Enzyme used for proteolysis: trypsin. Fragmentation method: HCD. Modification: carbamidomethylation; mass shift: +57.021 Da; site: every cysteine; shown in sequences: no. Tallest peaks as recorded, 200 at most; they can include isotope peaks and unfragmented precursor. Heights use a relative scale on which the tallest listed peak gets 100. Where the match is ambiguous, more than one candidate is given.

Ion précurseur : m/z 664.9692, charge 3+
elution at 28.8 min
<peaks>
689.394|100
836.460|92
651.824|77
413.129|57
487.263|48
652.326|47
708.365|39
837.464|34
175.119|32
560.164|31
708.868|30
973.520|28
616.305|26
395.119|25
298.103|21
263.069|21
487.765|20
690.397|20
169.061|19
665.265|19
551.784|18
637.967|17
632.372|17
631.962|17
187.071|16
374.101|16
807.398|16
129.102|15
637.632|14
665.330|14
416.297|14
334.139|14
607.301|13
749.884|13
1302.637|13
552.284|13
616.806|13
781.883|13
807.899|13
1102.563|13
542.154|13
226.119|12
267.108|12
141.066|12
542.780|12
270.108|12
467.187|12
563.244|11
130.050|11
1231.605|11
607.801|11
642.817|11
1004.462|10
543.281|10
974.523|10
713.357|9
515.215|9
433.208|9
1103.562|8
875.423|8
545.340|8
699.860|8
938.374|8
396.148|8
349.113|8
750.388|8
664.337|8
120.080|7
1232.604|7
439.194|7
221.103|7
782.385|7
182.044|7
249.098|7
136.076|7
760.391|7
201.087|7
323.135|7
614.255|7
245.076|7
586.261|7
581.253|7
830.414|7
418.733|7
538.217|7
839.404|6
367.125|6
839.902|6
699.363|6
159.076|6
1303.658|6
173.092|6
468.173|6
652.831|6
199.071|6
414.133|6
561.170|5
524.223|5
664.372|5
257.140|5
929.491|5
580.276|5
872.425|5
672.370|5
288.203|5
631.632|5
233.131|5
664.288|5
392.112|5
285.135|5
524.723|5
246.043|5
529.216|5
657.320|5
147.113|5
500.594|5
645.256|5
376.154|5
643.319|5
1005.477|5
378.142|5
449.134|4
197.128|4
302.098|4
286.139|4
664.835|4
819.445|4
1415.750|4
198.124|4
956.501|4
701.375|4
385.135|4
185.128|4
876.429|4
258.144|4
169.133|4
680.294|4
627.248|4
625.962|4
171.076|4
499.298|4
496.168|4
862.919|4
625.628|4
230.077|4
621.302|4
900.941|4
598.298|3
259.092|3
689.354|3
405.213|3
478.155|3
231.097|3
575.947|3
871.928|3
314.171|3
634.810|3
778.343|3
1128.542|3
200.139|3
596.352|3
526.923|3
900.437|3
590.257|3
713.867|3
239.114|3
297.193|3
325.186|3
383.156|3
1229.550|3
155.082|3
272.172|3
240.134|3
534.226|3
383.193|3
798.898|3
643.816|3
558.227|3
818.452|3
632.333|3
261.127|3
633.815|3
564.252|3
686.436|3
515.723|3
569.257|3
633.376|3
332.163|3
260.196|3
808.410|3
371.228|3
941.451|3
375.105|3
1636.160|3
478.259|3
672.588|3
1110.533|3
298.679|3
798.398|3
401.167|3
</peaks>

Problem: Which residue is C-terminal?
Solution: It is arginine (R).

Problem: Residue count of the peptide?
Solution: Residue count: 17.

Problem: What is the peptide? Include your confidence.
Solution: EGEDM[Oxidation]IAEEHFGSEKIR
Estimated probability: 0.99
Could also be: none

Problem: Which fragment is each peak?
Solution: 120.08 -> imm F, 159.08 -> a(2), 169.06 -> b(2)-H2O, 173.09 -> internal-AE-CO, 175.12 -> y(1), 185.13 -> internal-IA, 187.07 -> b(2), 200.14 -> y(3)-NH3^2, 201.09 -> internal-AE, 231.10 -> internal-EE-CO, 233.13 -> internal-M[Oxidation]I-CO, 239.11 -> internal-EH-CO, 240.13 -> internal-EK-H2O, 245.08 -> internal-ED, 249.10 -> internal-EH-H2O, 257.14 -> internal-HF-CO, 258.14 -> internal-EK, 259.09 -> internal-EE, 261.13 -> internal-M[Oxidation]I, 263.07 -> internal-DM[Oxidation], 267.11 -> internal-EH, 285.14 -> internal-HF, 288.20 -> y(2), 298.10 -> b(3)-H2O, 302.10 -> internal-GED, 314.17 -> internal-IAE, 332.16 -> internal-M[Oxidation]IA, 371.23 -> internal-EKI, 374.10 -> internal-EDM[Oxidation]-H2O, 375.11 -> internal-EDM[Oxidation]-H2O 13C, 376.15 -> internal-DM[Oxidation]I, 378.14 -> internal-EEH-H2O, 392.11 -> internal-EDM[Oxidation], 396.15 -> internal-EEH, 413.13 -> b(4)-H2O, 414.13 -> b(4)-H2O 13C, 416.30 -> y(3), 418.73 -> y(7)^2, 449.13 -> internal-GEDM[Oxidation], 467.19 -> internal-AEEH, 478.26 -> y(8)-H2O^2, 487.26 -> y(8)^2, 487.77 -> y(8)^2 13C, 542.78 -> y(9)-H2O^2, 543.28 -> y(9)-H2O^2 13C, 545.34 -> y(4), 551.78 -> y(9)^2, 552.28 -> y(9)^2 13C, 560.16 -> b(5)-H2O, 561.17 -> b(5)-H2O 13C, 607.30 -> y(10)-H2O^2, 607.80 -> y(10)-H2O^2 13C, 616.31 -> y(10)^2, 616.81 -> y(10)^2 13C, 632.37 -> y(5), 633.38 -> y(5) 13C, 642.82 -> y(11)-H2O^2, 643.32 -> y(11)-H2O^2 13C, 643.82 -> y(11)-H2O^2 13C2, 651.82 -> y(11)^2, 652.33 -> y(11)^2 13C, 652.83 -> y(11)^2 13C2, 672.37 -> y(6)-NH3, 689.39 -> y(6), 690.40 -> y(6) 13C, 699.36 -> y(12)-H2O^2, 699.86 -> y(12)-NH3^2, 708.37 -> y(12)^2, 708.87 -> y(12)^2 13C, 749.88 -> y(13)-CH4SO^2, 750.39 -> y(13)-CH4SO^2 13C, 781.88 -> y(13)^2, 782.39 -> y(13)^2 13C, 807.40 -> y(14)-CH4SO^2, 807.90 -> y(14)-CH4SO^2 13C, 818.45 -> y(7)-H2O, 836.46 -> y(7), 837.46 -> y(7) 13C, 839.40 -> y(14)^2, 839.90 -> y(14)^2 13C, 956.50 -> y(8)-NH3, 973.52 -> y(8), 974.52 -> y(8) 13C, 1102.56 -> y(9), 1103.56 -> y(9) 13C, 1231.61 -> y(10), 1232.60 -> y(10) 13C, 1302.64 -> y(11)

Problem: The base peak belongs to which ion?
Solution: Peak at m/z 689.394, assigned y(6): the last 6 residues (GSEKIR), charge 1+.

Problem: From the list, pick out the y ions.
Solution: y1, y2, y3, y4, y5, y6, y7, y8, y9, y10, y11, y12, y13 and y14.

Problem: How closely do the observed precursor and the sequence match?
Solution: The computed m/z is 664.9704; the error is therefore -1.9 ppm.